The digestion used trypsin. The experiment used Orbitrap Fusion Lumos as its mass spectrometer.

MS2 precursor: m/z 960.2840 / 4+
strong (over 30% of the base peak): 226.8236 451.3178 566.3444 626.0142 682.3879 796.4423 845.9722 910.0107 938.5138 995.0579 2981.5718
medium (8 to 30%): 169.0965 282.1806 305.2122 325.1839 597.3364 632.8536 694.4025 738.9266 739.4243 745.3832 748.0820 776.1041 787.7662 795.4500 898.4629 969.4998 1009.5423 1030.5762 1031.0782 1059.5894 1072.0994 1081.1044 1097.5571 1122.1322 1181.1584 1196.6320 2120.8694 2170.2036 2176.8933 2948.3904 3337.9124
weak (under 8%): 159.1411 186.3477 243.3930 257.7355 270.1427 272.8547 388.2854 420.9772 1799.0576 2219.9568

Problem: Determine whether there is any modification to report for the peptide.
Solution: Yes, record a TMTpro tag on the N-terminus, a TMTpro tag on K2 and a TMTpro tag on K28.

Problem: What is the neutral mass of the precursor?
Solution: First m/z − 1.00728, then × 4: 3837.107 Da.

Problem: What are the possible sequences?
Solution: [TMTpro]-DK[TMTpro]PEDAVLDVQGIATVTPAIVQACTQDK[TMTpro]
Reliability: firm

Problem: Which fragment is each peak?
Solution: 451.3178 [y1] | 566.3444 [y2] | 694.4025 [y3] | 795.4500 [y4] | 898.4629 [y5] | 969.4998 [y6] | 1097.5571 [y7] | 1196.6320 [y8] | 597.3364 [b5++] | 632.8536 [b6++] | 682.3879 [b7++] | 738.9266 [b8++] | 796.4423 [b9++] | 845.9722 [b10++] | 910.0107 [b11++] | 938.5138 [b12++] | 995.0579 [b13++] | 1030.5762 [b14++] | 1081.1044 [b15++] | 1181.1584 [b17++] | 1072.0994 [b15-H2O++] | 1122.1322 [b16-NH3++] | 169.0965 [PA internal] | 270.1427 [TPA internal] | 282.1806 [PAI internal] | 305.2122 [tag ion] | 739.4243 [b8++ isotope] | 1031.0782 [b14++ isotope]

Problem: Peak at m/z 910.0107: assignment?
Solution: m/z: 910.0107 | Ion: b11++ | Description: the first 11 residues (DKPEDAVLDVQ), charge 2+

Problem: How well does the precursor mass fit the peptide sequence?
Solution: We calculate m/z 960.2827, so the error is +1.4 ppm.

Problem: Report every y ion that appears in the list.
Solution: y1, y2, y3, y4, y5, y6, y7 and y8.